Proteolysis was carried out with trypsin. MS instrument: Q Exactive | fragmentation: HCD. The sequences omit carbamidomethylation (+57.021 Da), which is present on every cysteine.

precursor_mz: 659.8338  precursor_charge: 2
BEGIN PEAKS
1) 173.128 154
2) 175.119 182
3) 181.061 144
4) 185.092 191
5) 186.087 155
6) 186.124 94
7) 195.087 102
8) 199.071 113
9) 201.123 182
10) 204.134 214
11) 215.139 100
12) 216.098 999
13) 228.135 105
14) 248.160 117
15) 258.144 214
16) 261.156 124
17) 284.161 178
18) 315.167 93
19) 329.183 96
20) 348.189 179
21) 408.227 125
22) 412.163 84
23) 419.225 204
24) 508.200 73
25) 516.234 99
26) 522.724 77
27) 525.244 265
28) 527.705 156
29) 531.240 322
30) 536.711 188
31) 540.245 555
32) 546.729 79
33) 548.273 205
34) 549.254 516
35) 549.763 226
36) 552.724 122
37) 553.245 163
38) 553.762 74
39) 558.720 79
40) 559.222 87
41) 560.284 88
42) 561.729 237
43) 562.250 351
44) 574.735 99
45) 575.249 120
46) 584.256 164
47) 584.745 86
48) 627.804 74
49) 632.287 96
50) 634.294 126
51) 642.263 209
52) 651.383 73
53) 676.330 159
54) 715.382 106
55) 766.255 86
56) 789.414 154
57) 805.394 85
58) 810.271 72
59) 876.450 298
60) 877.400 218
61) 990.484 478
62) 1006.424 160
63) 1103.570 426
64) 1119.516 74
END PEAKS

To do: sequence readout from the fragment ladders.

The uncharged mass of the precursor at m/z 659.8338 (2+) is 1317.653 Da.

With water plus a proton (19.018) as the starting point, the y ladder from the C-terminus reads:
y2 204.134: +185.116 = possibly G + K
y3 261.156: +57.022 = G
y4 348.189: +87.033 = S
y5 419.225: +71.036 = A
y6 548.273: +129.048 = E
y7 676.330: +128.057 = Q
y8 789.414: +113.084 = L/I
y9 876.450: +87.036 = S
y10 990.484: +114.034 = N
y11 1103.570: +113.086 = L/I
How far from the last y ion to MH+? 215.09 = possibly N + T, or Q + S

b ions: N-terminus first, starting mass one proton (1.007):
b2 216.098: +215.091 = possibly N + T, or Q + S
b3 329.183: +113.085 = L/I

So far the sequence reads [215.091 Da]LNSLQEASG[185.116 Da], with masses in place of the unread parts. Read L as L or I.

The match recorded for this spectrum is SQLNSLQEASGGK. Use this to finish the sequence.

- SQ: calculated 215.091, observed 215.091
- GK: calculated 185.116, observed 185.116
Calculated mass 1317.652 Da; observed 1317.653 Da.

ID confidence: very strong, 99%
Matched peaks:
mz,ion
186.124,y2-H2O
199.071,b2-NH3
204.134,y2
216.098,b2
261.156,y3
315.167,LNS internal
329.183,b3
348.189,y4
419.225,y5
531.240,y6-NH3
548.273,y6
676.330,y7
789.414,y8
876.450,y9
990.484,y10
1103.570,y11